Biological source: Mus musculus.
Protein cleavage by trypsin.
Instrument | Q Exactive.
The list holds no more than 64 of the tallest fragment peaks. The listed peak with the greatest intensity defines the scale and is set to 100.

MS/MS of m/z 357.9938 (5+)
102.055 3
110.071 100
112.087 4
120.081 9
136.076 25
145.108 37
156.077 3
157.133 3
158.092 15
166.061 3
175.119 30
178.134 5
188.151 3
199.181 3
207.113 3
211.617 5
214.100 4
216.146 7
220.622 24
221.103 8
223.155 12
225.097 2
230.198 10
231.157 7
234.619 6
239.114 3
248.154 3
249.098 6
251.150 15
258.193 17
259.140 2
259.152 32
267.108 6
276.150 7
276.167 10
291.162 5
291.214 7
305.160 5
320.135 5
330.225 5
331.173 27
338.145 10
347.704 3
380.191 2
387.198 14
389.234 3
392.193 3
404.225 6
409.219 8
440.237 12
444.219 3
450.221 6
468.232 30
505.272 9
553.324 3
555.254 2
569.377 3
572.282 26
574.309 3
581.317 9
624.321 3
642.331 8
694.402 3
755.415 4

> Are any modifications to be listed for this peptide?
Yes, as follows: an iTRAQ 4-plex tag on the N-terminus.

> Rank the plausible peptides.
[+144.1021]-ADHLLAEHLHTQTR (very high)

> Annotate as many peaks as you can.
175.119 y1 | 276.167 y2 | 404.225 y3 | 505.272 y4 | 642.331 y5 | 755.415 y6 | 216.146 b1 | 331.173 b2 | 468.232 b3 | 234.619 b3 2+ | 581.317 b4 | 291.162 b4 2+ | 694.402 b5 | 347.704 b5 2+ | 158.092 y1-NH3 | 259.140 y2-NH3 | 387.198 y3-NH3 | 624.321 y5-H2O | 450.221 b3-H2O | 188.151 a1 | 553.324 a4 | 221.103 internal HT-H2O | 223.155 internal HL-CO | 239.114 internal HT | 249.098 internal EH-H2O | 251.150 internal HL | 267.108 internal EH | 320.135 internal AEH-H2O | 338.145 internal AEH | 380.191 internal EHL | 102.055 immonium E | 110.071 immonium H | 112.087 immonium R-NH3 | 145.108 tag ion

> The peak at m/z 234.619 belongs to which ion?
m/z 234.619 is assigned as b3 2+, that is, the first 3 residues (ADH), charge 2+.

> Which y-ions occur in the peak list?
y1, y2, y3, y4, y5 and y6.